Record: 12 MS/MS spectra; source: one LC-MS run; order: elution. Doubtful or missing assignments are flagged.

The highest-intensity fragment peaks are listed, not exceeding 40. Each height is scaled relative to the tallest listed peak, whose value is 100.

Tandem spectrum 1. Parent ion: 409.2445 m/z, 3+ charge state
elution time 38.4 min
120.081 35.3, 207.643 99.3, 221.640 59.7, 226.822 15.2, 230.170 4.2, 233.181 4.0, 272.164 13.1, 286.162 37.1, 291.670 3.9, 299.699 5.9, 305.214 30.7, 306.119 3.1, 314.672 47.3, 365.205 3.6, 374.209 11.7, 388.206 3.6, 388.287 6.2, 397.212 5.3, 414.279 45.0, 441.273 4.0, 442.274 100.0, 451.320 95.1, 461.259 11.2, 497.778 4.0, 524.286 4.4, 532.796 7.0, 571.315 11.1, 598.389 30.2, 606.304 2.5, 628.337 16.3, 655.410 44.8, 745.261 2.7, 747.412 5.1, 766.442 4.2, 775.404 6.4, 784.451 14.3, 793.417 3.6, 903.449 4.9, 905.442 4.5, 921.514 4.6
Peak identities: no assignments
ID: no reliable match

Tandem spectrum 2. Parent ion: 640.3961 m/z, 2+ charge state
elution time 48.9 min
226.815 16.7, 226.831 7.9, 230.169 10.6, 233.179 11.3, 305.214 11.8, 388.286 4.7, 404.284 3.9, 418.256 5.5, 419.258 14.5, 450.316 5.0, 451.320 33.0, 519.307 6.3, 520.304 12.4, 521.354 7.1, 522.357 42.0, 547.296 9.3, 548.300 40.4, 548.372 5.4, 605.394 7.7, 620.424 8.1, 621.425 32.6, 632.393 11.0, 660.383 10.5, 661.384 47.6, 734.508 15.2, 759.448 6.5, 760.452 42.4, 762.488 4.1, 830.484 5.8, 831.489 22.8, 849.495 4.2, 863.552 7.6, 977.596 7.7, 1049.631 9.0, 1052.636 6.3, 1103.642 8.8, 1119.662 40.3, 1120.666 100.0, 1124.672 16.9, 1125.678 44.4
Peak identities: whole tag (305.214), b1 (404.284), y1 (451.320), y2 (548.372), b4 (661.384)
ID: [TMTpro]-VAGEAPK[TMTpro] (prob. 50%) or [TMTpro]-AGDIAPK[TMTpro] (prob. 10%) or [TMTpro]-VN[Deamidated]GVGPK[TMTpro] (prob. 5%) or anything else (prob. 35%)
Different peptides fit this precursor.

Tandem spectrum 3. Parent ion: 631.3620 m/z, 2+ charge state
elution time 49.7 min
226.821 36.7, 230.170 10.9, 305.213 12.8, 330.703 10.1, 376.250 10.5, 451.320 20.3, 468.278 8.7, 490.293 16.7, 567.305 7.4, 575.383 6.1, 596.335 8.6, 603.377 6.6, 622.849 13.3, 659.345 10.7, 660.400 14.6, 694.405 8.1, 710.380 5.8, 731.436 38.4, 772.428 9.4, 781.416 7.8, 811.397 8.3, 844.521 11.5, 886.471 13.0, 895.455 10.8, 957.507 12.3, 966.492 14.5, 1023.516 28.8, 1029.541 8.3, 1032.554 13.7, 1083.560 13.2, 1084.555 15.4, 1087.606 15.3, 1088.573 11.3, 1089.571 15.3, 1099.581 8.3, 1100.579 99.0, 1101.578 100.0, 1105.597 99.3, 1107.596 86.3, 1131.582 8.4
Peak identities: whole tag (305.213), b1 (376.250), b2 (490.293), a3 (575.383), b3 (603.377), p-17^2 (622.849), y6 (659.345), b4 (660.400), b5 (731.436), y7 (772.428), b6 (844.521), y8 (886.471), b8 (1087.606)
ID: [TMTpro]-ANLGALQN[Deamidated]R (prob. 65%) or [TMTpro]-ANLGALQ[Deamidated]NR (prob. 35%)
Too few site-determining ions to place the modification firmly.

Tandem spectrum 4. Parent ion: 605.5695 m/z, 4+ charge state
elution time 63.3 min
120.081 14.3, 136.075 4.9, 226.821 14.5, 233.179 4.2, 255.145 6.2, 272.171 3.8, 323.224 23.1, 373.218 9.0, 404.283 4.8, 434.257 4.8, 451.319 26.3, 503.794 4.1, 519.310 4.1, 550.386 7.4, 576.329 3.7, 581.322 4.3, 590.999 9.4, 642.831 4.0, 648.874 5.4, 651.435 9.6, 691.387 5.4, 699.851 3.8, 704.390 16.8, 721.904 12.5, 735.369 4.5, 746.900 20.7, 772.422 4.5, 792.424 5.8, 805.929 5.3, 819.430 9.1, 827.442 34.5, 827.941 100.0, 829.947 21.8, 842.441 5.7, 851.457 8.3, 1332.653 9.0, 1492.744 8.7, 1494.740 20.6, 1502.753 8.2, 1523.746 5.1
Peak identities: F immonium (120.081), b1 (404.283), y1 (451.319), b2 (519.310), b3 (576.329), y8^2 (642.831), y9^2 (699.851), b4 (704.390), y10^2 (735.369), b5 (851.457)
ID: [TMTpro]-VDGQFVANPTPQQMEK[TMTpro], carrying a sodium ion in place of a proton (+21.982 Da) at an undetermined site (prob. 90%)

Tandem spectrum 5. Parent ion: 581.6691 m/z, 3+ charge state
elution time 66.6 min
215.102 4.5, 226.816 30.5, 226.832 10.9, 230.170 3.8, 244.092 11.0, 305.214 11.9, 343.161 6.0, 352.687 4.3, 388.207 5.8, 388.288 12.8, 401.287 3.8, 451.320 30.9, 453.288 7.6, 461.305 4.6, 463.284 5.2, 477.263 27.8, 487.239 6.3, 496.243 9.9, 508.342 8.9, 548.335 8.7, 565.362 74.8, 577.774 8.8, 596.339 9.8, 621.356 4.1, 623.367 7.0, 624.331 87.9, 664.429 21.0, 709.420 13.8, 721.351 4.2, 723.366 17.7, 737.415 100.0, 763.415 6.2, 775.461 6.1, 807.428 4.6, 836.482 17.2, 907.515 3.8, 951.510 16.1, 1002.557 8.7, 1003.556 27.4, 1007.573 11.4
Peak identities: VN[Deamidated] internal (215.102), N[Deamidated]Q internal (244.092), whole tag (305.214), VN[Deamidated]Q internal (343.161), y1 (451.320), b2 (477.263), y2-17 (548.335), y2 (565.362), a3 (596.339), b3 (624.331), y3 (664.429), a4 (709.420), b4 (737.415), y4-17 (775.461), b5 (836.482), y5 (907.515), b6 (951.510)
ID: [TMTpro]-GDFIVN[Deamidated]QVNK[TMTpro] (prob. 98%)
Precursor mass error: -0.3 ppm | Backbone bonds with an ion: 8 of 9

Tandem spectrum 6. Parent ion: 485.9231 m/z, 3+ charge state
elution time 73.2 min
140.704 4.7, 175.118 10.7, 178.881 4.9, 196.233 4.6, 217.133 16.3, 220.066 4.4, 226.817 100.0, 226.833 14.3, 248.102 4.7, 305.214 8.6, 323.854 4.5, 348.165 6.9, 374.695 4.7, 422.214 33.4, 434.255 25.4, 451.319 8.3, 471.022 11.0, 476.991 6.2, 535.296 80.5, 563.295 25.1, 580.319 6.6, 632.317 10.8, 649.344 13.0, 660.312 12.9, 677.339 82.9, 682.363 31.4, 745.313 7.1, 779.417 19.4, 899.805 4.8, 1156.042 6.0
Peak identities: y1 (175.118), GW[Trp->Kynurenin] internal (248.102), whole tag (305.214), y2-17 (348.165), y3 (422.214), b1 (434.255), y4 (535.296), b2 (563.295), a3 (649.344), b3-17 (660.312), b3 (677.339), y5 (682.363), y6 (779.417)
ID: [TMTpro]-EENPFLGW[Trp->Kynurenin]R (prob. 90%)
Precursor mass error: -0.3 ppm | Backbone bonds with an ion: 7 of 8

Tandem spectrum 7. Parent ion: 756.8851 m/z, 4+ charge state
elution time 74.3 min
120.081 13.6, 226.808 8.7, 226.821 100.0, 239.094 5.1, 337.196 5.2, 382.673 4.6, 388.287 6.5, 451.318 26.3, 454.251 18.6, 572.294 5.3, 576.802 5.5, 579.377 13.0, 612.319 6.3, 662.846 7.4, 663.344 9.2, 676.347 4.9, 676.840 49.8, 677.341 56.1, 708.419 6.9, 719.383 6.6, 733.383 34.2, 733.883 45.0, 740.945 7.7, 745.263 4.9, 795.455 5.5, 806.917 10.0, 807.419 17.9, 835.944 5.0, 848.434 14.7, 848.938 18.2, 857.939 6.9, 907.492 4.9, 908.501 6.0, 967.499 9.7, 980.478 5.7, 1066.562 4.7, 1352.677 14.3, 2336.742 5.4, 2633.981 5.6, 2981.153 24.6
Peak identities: F immonium (120.081), y1 (451.318), b5^2 (454.251), b8^2 (576.802), y2 (579.377), b9^2 (612.319), b10^2 (676.840), b10^2 isotope (677.341), y3 (708.419), b11^2 (733.383), b11^2 isotope (733.883), y4 (795.455), b12^2 (806.917), b12^2 isotope (807.419), b13-18^2 (848.434), b13-18^2 isotope (848.938), b5 (907.492), y6 (967.499), y7 (1066.562), b10 (1352.677)
ID: [TMTpro]-RFSPN[Deamidated]GSTAEIFTMNVDGSEQK[TMTpro] (prob. 95%)
Precursor mass error: -1.4 ppm | Backbone bonds with an ion: 12 of 21

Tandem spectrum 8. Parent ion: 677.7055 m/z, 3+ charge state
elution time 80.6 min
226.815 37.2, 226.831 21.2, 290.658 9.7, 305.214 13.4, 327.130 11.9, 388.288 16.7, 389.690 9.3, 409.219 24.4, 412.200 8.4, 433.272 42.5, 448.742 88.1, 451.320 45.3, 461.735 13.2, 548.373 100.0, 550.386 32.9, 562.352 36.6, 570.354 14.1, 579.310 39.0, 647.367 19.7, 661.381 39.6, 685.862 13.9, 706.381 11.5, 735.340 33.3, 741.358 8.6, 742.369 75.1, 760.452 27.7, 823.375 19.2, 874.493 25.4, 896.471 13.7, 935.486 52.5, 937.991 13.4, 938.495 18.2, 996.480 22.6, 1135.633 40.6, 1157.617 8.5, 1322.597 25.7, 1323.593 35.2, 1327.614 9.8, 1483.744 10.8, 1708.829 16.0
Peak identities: whole tag (305.214), DPN internal (327.130), b1 (433.272), y5^2 (448.742), y1 (451.320), y2 (548.373), b3 (661.381), y9^2 (685.862), b4 (760.452), y5 (896.471), b7 (1135.633), b10 (1483.744)
ID: [TMTpro]-QLDVFLDPNDPK[TMTpro] with a sodium ion in place of a proton (+21.982 Da) (unlocalised) (prob. 90%)

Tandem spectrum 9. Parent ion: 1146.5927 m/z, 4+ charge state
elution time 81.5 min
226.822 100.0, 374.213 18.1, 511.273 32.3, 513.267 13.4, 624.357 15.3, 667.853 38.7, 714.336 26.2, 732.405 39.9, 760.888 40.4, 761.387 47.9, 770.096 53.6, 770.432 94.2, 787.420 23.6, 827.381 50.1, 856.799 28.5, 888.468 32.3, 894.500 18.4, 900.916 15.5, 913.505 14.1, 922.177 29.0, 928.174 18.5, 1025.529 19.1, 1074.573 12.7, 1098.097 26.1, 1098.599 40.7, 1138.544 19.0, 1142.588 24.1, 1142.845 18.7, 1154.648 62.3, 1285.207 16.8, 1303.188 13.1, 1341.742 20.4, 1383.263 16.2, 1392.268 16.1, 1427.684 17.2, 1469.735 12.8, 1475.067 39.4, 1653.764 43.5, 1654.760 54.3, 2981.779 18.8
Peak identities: y3 (374.213), y4 (511.273), y8^2 (513.267), y5 (624.357), b9^2 (667.853), y12^2 (714.336), b14^3 (732.405), b11^2 (760.888), b11^2 isotope (761.387), b15^3 (770.096), b15^3 isotope (770.432), y6 (787.420), y14^2 (827.381), b17^3 (856.799), y7 (888.468), b18^3 (894.500), y15^2 (900.916), b19^3 (928.174), y8 (1025.529), b14^2 (1098.097), b14^2 isotope (1098.599), b15^2 (1154.648), b19-17^2 (1383.263), y12 (1427.684), y14 (1653.764), y14 isotope (1654.760)
ID: [TMTpro]-DRFNVPVSDADIEK[TMTpro]LPYITFPEGSEEHTYLHAQR via the M+1 peak (prob. 90%)
Backbone bonds with an ion: 15 of 33

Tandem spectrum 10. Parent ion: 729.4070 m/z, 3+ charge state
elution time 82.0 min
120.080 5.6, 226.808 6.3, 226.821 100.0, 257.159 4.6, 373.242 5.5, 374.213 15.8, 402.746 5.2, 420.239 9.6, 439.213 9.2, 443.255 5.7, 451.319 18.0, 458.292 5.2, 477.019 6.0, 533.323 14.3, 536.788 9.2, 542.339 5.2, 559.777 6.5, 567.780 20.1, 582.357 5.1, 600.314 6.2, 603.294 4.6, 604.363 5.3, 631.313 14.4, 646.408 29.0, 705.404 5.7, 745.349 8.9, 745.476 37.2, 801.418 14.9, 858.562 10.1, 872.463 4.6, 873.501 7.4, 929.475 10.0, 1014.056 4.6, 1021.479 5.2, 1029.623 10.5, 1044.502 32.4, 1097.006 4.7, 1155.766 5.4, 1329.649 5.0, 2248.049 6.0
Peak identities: y4 (374.213), b1 (420.239), b2 (533.323), y7 (631.313), b3 (646.408), b4 (745.476), y9 (801.418), b5 (858.562), y10 (872.463), y11 (929.475), b8 (1029.623), y12 (1044.502)
ID: [TMTpro]-DLIVIGGGIN[Deamidated]GAGIAADAAGR (prob. 90%)
Precursor mass error: -1.6 ppm | Backbone bonds with an ion: 12 of 20

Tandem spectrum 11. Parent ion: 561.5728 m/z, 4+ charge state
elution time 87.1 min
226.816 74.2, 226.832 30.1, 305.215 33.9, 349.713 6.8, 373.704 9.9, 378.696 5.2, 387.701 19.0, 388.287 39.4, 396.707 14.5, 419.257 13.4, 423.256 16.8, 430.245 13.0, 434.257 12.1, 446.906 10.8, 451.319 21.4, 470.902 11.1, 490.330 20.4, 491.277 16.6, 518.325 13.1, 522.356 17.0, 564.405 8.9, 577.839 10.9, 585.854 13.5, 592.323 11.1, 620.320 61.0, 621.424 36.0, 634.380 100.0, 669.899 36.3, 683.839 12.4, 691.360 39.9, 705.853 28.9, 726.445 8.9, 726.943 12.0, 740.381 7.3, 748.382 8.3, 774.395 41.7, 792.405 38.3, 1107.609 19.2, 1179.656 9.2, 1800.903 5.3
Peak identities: whole tag (305.215), b1 (434.257), GK[TMTpro] internal (490.330), b2 (491.277), y2 (564.405), y8^2 (585.854), a3 (592.323), b3 (620.320), y3 (621.424), y9^2 (634.380), y10^2 (669.899), b4 (691.360), y11^2 (726.445), y11^2 isotope (726.943), b5-18 (774.395), b5 (792.405)
ID: [TMTpro]-EGEATLAPSLDLVGK[TMTpro]I and a sodium ion in place of a proton (+21.982 Da), position not fixed by the fragments (prob. 90%)

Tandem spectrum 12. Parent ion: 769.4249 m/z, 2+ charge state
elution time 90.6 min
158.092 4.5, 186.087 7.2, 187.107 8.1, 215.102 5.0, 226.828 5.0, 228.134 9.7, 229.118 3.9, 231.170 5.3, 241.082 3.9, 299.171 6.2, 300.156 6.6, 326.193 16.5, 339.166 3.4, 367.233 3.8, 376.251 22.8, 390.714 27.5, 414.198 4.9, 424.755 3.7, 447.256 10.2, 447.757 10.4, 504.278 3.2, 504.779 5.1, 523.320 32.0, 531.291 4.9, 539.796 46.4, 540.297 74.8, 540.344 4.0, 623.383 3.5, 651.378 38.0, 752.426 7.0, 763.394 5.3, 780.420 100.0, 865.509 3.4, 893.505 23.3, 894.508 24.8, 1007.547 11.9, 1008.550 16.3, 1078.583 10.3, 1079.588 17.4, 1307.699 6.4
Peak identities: no assignments
ID: no peptide assigned

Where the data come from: The sample was digested using trypsin. Measured on Orbitrap Fusion Lumos.